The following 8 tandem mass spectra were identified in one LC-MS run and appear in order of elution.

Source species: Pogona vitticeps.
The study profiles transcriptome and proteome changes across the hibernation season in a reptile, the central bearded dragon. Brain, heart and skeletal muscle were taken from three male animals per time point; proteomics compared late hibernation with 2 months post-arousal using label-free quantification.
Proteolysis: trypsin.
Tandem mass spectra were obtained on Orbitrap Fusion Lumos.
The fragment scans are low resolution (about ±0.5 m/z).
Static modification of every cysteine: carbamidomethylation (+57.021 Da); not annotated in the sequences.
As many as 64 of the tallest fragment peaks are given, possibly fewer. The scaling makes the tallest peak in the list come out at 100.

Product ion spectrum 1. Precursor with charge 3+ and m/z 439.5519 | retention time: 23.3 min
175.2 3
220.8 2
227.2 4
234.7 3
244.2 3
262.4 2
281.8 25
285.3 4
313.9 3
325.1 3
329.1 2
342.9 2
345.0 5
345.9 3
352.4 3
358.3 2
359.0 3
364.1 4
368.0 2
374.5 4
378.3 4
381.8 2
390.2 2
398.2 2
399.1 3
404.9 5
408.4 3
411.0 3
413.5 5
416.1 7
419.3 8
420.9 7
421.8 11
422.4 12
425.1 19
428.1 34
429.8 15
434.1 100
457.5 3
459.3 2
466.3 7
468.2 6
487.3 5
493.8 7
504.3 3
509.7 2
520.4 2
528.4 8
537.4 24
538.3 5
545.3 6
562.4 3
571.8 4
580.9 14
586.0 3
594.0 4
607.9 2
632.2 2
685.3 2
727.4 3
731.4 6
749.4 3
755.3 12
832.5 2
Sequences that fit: {"SRSHTGEGSRSR": "very strong"}
Molecular formula: C49H85N23O20; Precursor error: -0.2 ppm; Cleavages seen: 4 of 11; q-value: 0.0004; Protein: Protein NDRG1 isoform X1 (NDRG1, A0ABM5GCS0); Order not shown by the fragments: S1-R2, S3-H4, T5-E7, G8-S11
Fragment matches:
175.2 3 y1
220.8 2 none
227.2 4 none
234.7 3 none
244.2 3 none
262.4 2 none
281.8 25 y5 2+
285.3 4 none
313.9 3 none
325.1 3 none
329.1 2 none
342.9 2 none
345.0 5 none
345.9 3 none
352.4 3 none
358.3 2 none
359.0 3 none
364.1 4 none
368.0 2 none
374.5 4 none
378.3 4 none
381.8 2 none
390.2 2 none
398.2 2 none
399.1 3 none
404.9 5 none
408.4 3 none
411.0 3 none
413.5 5 none
416.1 7 none
419.3 8 none
420.9 7 none
421.8 11 none
422.4 12 none
425.1 19 y8 2+
428.1 34 none
429.8 15 none
434.1 100 none
457.5 3 none
459.3 2 none
466.3 7 none
468.2 6 b4
487.3 5 none
493.8 7 none
504.3 3 none
509.7 2 none
520.4 2 none
528.4 8 none
537.4 24 y10 2+
538.3 5 none
545.3 6 none
562.4 3 y5
571.8 4 none
580.9 14 none
586.0 3 none
594.0 4 none
607.9 2 none
632.2 2 none
685.3 2 none
727.4 3 none
731.4 6 none
749.4 3 none
755.3 12 b7
832.5 2 none

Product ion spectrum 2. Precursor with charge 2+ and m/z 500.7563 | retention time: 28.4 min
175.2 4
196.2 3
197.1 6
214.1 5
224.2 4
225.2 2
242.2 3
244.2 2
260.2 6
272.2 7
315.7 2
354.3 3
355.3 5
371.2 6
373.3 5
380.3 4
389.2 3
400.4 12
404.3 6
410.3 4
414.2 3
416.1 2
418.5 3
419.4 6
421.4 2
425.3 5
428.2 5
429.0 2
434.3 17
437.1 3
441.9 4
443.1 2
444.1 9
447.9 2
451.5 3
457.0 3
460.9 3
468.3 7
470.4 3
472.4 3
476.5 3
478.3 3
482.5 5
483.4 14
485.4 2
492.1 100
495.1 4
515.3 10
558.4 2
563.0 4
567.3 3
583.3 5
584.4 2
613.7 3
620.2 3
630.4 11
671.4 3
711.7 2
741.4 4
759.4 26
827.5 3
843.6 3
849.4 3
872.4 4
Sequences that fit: {"QLEDDKPR": "very strong"}
Molecular formula: C41H69N13O16; Precursor error: -0.5 ppm; Cleavages seen: 7 of 7; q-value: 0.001; Protein: Eukaryotic translation initiation factor 4B (EIF4B, A0A6J0SHE3); Order not shown by the fragments: none
Fragment matches:
175.2 4 y1
196.2 3 none
197.1 6 none
214.1 5 a2
224.2 4 b2-H2O
225.2 2 none
242.2 3 b2
244.2 2 none
260.2 6 none
272.2 7 y2
315.7 2 none
354.3 3 b3-NH3
355.3 5 none
371.2 6 b3
373.3 5 none
380.3 4 none
389.2 3 none
400.4 12 y3
404.3 6 none
410.3 4 none
414.2 3 none
416.1 2 none
418.5 3 none
419.4 6 none
421.4 2 none
425.3 5 none
428.2 5 none
429.0 2 none
434.3 17 none
437.1 3 none
441.9 4 none
443.1 2 none
444.1 9 none
447.9 2 none
451.5 3 none
457.0 3 none
460.9 3 none
468.3 7 b4-H2O
470.4 3 none
472.4 3 none
476.5 3 none
478.3 3 none
482.5 5 none
483.4 14 none
485.4 2 none
492.1 100 parent-H2O 2+
495.1 4 none
515.3 10 y4
558.4 2 none
563.0 4 none
567.3 3 none
583.3 5 b5-H2O
584.4 2 none
613.7 3 none
620.2 3 none
630.4 11 y5
671.4 3 none
711.7 2 none
741.4 4 y6-H2O
759.4 26 y6
827.5 3 none
843.6 3 none
849.4 3 none
872.4 4 y7

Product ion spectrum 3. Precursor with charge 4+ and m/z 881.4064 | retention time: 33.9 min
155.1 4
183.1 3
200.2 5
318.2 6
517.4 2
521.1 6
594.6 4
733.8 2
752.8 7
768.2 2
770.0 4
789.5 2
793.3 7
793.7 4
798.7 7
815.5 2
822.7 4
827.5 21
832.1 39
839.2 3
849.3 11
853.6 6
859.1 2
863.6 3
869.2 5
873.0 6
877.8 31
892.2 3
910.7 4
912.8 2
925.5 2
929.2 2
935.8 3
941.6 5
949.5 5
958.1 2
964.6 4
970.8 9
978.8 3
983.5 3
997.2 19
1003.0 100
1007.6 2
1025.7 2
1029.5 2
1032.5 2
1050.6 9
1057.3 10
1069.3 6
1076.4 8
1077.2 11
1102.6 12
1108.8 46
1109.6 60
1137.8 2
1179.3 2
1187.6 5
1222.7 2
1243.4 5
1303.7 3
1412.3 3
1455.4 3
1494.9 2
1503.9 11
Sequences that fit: {"AQPGYPSSEYSQQSRQPSGYHHTSESQKSQR": "strong"}
Molecular formula: C147H220N48O54; Precursor error: +0.6 ppm; Cleavages seen: 8 of 30; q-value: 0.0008; Protein: Protein bassoon isoform X1 (BSN, A0ABM5FKL8); Order not shown by the fragments: A1-Q2, P3-G4, S7-E9, Y10-R15, Q16-H21, H22-T23, S24-R31
Fragment matches:
155.1 4 none
183.1 3 b2-NH3
200.2 5 b2
318.2 6 none
517.4 2 b5
521.1 6 none
594.6 4 none
733.8 2 none
752.8 7 none
768.2 2 none
770.0 4 none
789.5 2 none
793.3 7 none
793.7 4 none
798.7 7 none
815.5 2 none
822.7 4 none
827.5 21 none
832.1 39 none
839.2 3 none
849.3 11 none
853.6 6 none
859.1 2 none
863.6 3 none
869.2 5 none
873.0 6 none
877.8 31 none
892.2 3 none
910.7 4 none
912.8 2 none
925.5 2 none
929.2 2 y16 2+
935.8 3 none
941.6 5 none
949.5 5 y8
958.1 2 none
964.6 4 none
970.8 9 y25 3+
978.8 3 none
983.5 3 none
997.2 19 none
1003.0 100 y26 3+
1007.6 2 none
1025.7 2 none
1029.5 2 none
1032.5 2 none
1050.6 9 y9 or y18 2+
1057.3 10 y27 3+
1069.3 6 none
1076.4 8 none
1077.2 11 none
1102.6 12 y29-H2O 3+
1108.8 46 y29 3+
1109.6 60 none
1137.8 2 none
1179.3 2 none
1187.6 5 y10
1222.7 2 none
1243.4 5 none
1303.7 3 y22 2+
1412.3 3 none
1455.4 3 y25 2+
1494.9 2 none
1503.9 11 y26 2+

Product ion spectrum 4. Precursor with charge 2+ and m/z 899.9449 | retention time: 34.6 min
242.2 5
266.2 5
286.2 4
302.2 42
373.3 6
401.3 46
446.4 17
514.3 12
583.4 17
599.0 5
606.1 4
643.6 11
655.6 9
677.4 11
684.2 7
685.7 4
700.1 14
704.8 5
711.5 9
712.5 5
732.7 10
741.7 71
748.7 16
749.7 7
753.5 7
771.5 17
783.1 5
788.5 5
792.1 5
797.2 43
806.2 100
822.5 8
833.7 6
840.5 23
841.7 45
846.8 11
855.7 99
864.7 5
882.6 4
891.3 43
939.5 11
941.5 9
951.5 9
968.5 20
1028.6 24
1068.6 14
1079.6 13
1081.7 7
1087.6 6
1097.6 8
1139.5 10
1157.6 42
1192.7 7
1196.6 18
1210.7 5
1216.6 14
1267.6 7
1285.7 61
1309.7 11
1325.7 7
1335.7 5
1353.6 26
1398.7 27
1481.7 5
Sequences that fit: {"DGEVIKESTQEHKEVA": "very strong"}
Molecular formula: C75H123N21O30; Precursor error: +0.4 ppm; Cleavages seen: 13 of 15; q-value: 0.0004; Protein: Glial fibrillary acidic protein (GFAP, A0A6J0U1G0); Order not shown by the fragments: D1-E3
Fragment matches:
242.2 5 none
266.2 5 none
286.2 4 none
302.2 42 b3
373.3 6 a4
401.3 46 b4
446.4 17 y4
514.3 12 b5
583.4 17 y5
599.0 5 none
606.1 4 none
643.6 11 y11 2+
655.6 9 none
677.4 11 b12 2+
684.2 7 none
685.7 4 none
700.1 14 y12 2+
704.8 5 none
711.5 9 none
712.5 5 y6
732.7 10 none
741.7 71 b13 2+
748.7 16 none
749.7 7 none
753.5 7 b7-H2O
771.5 17 b7
783.1 5 none
788.5 5 none
792.1 5 none
797.2 43 none
806.2 100 b14 2+
822.5 8 y7-H2O
833.7 6 none
840.5 23 y7
841.7 45 none
846.8 11 none
855.7 99 b15 2+
864.7 5 none
882.6 4 none
891.3 43 parent-H2O 2+
939.5 11 none
941.5 9 y8
951.5 9 none
968.5 20 none
1028.6 24 y9
1068.6 14 none
1079.6 13 none
1081.7 7 none
1087.6 6 b10
1097.6 8 none
1139.5 10 y10-H2O
1157.6 42 y10
1192.7 7 none
1196.6 18 none
1210.7 5 none
1216.6 14 b11
1267.6 7 y11-H2O
1285.7 61 y11
1309.7 11 none
1325.7 7 a12
1335.7 5 b12-H2O
1353.6 26 b12
1398.7 27 y12
1481.7 5 b13

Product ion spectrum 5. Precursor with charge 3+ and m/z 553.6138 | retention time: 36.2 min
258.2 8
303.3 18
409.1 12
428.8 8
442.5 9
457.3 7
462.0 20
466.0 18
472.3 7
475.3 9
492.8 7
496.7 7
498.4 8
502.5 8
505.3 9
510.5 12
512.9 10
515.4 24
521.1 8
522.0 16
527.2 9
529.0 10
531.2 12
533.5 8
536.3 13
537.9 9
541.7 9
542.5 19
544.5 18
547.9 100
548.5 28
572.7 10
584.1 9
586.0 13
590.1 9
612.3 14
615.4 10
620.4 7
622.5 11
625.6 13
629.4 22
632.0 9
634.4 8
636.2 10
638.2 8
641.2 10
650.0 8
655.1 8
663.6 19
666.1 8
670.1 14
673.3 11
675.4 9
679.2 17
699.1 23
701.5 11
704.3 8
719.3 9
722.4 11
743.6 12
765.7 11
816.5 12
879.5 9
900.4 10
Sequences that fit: {"QSSWKGEGGINPDKR": "very strong"}
Molecular formula: C70H111N23O24; Precursor error: +1.4 ppm; Cleavages seen: 6 of 14; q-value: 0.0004; Protein: SAFB-like transcription modulator isoform X1 (SLTM, A0A6J0SVM1); Order not shown by the fragments: Q1-S2, S3-W4, G6-E7, G8-I10, P12-R15
Fragment matches:
258.2 8 y4 2+
303.3 18 y2 or b3
409.1 12 none
428.8 8 y8 2+
442.5 9 none
457.3 7 none
462.0 20 none
466.0 18 none
472.3 7 b4-NH3
475.3 9 none
492.8 7 none
496.7 7 none
498.4 8 y4-NH3
502.5 8 none
505.3 9 none
510.5 12 none
512.9 10 none
515.4 24 y4
521.1 8 none
522.0 16 y10 2+
527.2 9 none
529.0 10 none
531.2 12 none
533.5 8 none
536.3 13 none
537.9 9 none
541.7 9 none
542.5 19 none
544.5 18 none
547.9 100 parent-H2O 3+
548.5 28 none
572.7 10 none
584.1 9 none
586.0 13 y11 2+
590.1 9 none
612.3 14 y5-NH3 or b12-H2O 2+
615.4 10 none
620.4 7 none
622.5 11 none
625.6 13 none
629.4 22 y5
632.0 9 none
634.4 8 none
636.2 10 none
638.2 8 none
641.2 10 none
650.0 8 none
655.1 8 none
663.6 19 none
666.1 8 none
670.1 14 none
673.3 11 none
675.4 9 none
679.2 17 y12 2+ or b13 2+
699.1 23 none
701.5 11 none
704.3 8 none
719.3 9 none
722.4 11 y13 2+
743.6 12 none
765.7 11 none
816.5 12 none
879.5 9 none
900.4 10 none

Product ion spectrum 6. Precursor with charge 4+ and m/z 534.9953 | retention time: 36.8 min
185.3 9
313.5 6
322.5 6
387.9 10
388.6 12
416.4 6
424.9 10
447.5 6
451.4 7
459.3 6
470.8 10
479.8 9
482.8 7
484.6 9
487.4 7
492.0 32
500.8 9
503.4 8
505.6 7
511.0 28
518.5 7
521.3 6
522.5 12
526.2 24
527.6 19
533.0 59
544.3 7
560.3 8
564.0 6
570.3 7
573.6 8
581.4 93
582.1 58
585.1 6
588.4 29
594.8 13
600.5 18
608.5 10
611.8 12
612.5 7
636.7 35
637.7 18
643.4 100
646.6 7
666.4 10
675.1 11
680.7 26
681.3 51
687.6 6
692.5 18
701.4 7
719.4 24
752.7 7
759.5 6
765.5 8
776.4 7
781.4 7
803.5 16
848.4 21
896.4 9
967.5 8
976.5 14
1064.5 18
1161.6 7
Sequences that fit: {"SRENTMEQPPADDYAKER": "very strong"}
Molecular formula: C87H137N27O34S; Precursor error: -1.0 ppm; Cleavages seen: 11 of 17; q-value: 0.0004; Protein: Aspartate--tRNA ligase, cytoplasmic (DARS1, A0A6J0SJV2); Order not shown by the fragments: S1-N4, A15-R18
Fragment matches:
185.3 9 none
313.5 6 none
322.5 6 none
387.9 10 y10 3+
388.6 12 none
416.4 6 none
424.9 10 none
447.5 6 none
451.4 7 none
459.3 6 a4
470.8 10 none
479.8 9 none
482.8 7 none
484.6 9 none
487.4 7 b4
492.0 32 none
500.8 9 none
503.4 8 y4
505.6 7 none
511.0 28 none
518.5 7 none
521.3 6 none
522.5 12 none
526.2 24 none
527.6 19 none
533.0 59 y9 2+
544.3 7 none
560.3 8 a5
564.0 6 none
570.3 7 b5-H2O
573.6 8 none
581.4 93 y10 2+
582.1 58 none
585.1 6 none
588.4 29 b5
594.8 13 none
600.5 18 none
608.5 10 none
611.8 12 none
612.5 7 none
636.7 35 none
637.7 18 none
643.4 100 none
646.6 7 none
666.4 10 y5
675.1 11 none
680.7 26 none
681.3 51 none
687.6 6 none
692.5 18 none
701.4 7 none
719.4 24 b6
752.7 7 none
759.5 6 none
765.5 8 none
776.4 7 none
781.4 7 y6
803.5 16 none
848.4 21 b7
896.4 9 y7
967.5 8 y8
976.5 14 b8
1064.5 18 y9
1161.6 7 y10

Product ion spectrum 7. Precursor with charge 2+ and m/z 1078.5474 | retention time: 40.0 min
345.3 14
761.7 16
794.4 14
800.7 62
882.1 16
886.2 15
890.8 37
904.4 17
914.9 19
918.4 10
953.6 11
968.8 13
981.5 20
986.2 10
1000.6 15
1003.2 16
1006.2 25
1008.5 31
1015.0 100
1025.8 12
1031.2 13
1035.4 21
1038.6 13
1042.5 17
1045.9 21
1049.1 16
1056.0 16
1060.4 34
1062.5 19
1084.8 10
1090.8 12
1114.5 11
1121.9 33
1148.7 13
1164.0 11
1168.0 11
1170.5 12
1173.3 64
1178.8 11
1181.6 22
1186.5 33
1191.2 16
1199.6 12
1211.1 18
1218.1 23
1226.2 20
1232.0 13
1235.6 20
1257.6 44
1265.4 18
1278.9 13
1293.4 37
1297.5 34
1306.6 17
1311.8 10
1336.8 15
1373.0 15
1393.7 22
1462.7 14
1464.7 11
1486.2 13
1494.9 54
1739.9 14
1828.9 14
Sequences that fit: {"FGIVTSSAGTGTTEDTEAKKR": "strong"}
Molecular formula: C90H150N26O35; Precursor error: +2.1 ppm; Cleavages seen: 6 of 20; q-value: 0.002; Protein: SAP domain-containing ribonucleoprotein (SARNP, A0A6J0SQM9); Order not shown by the fragments: F1-V4, T5-S7, T12-R21
Fragment matches:
345.3 14 none
761.7 16 none
794.4 14 none
800.7 62 none
882.1 16 none
886.2 15 none
890.8 37 none
904.4 17 none
914.9 19 none
918.4 10 none
953.6 11 none
968.8 13 none
981.5 20 none
986.2 10 none
1000.6 15 none
1003.2 16 none
1006.2 25 none
1008.5 31 none
1015.0 100 none
1025.8 12 none
1031.2 13 none
1035.4 21 none
1038.6 13 none
1042.5 17 none
1045.9 21 none
1049.1 16 none
1056.0 16 none
1060.4 34 y9-NH3
1062.5 19 none
1084.8 10 none
1090.8 12 none
1114.5 11 none
1121.9 33 none
1148.7 13 none
1164.0 11 none
1168.0 11 none
1170.5 12 none
1173.3 64 none
1178.8 11 y10
1181.6 22 none
1186.5 33 none
1191.2 16 none
1199.6 12 none
1211.1 18 none
1218.1 23 none
1226.2 20 none
1232.0 13 none
1235.6 20 y11
1257.6 44 none
1265.4 18 none
1278.9 13 none
1293.4 37 none
1297.5 34 none
1306.6 17 none
1311.8 10 none
1336.8 15 y12
1373.0 15 none
1393.7 22 y13
1462.7 14 none
1464.7 11 y14
1486.2 13 none
1494.9 54 none
1739.9 14 y17
1828.9 14 none

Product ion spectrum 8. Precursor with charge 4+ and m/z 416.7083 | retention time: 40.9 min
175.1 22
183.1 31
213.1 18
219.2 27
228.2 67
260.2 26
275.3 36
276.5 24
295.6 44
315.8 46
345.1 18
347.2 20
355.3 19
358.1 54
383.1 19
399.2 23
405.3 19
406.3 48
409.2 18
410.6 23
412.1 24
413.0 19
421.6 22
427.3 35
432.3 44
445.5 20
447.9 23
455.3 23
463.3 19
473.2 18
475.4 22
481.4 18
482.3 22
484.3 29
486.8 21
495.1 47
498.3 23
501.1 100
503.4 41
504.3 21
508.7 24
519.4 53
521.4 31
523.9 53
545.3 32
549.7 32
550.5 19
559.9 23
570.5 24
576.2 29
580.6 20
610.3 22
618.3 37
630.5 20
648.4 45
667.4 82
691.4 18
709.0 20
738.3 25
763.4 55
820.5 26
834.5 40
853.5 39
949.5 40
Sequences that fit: {"YGSRGPPDADELMKK": "very strong"}
Molecular formula: C71H114N20O24S; Precursor error: +0.3 ppm; Cleavages seen: 10 of 14; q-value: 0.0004; Protein: Glucose-6-phosphate 1-dehydrogenase (G6PD, A0ABM5FQB2); Order not shown by the fragments: Y1-G2, S3-G5
Fragment matches:
175.1 22 none
183.1 31 none
213.1 18 none
219.2 27 none
228.2 67 none
260.2 26 y4 2+
275.3 36 y2
276.5 24 none
295.6 44 none
315.8 46 none
345.1 18 none
347.2 20 none
355.3 19 none
358.1 54 b7 2+
383.1 19 none
399.2 23 none
405.3 19 none
406.3 48 y3
409.2 18 none
410.6 23 none
412.1 24 none
413.0 19 none
421.6 22 none
427.3 35 none
432.3 44 none
445.5 20 none
447.9 23 none
455.3 23 none
463.3 19 none
473.2 18 none
475.4 22 y8 2+
481.4 18 none
482.3 22 y13 3+
484.3 29 none
486.8 21 none
495.1 47 none
498.3 23 none
501.1 100 none
503.4 41 none
504.3 21 none
508.7 24 b10 2+
519.4 53 y4
521.4 31 b5
523.9 53 y9 2+
545.3 32 none
549.7 32 none
550.5 19 none
559.9 23 none
570.5 24 none
576.2 29 none
580.6 20 none
610.3 22 none
618.3 37 b6
630.5 20 none
648.4 45 y5
667.4 82 none
691.4 18 none
709.0 20 none
738.3 25 none
763.4 55 y6
820.5 26 none
834.5 40 y7
853.5 39 none
949.5 40 y8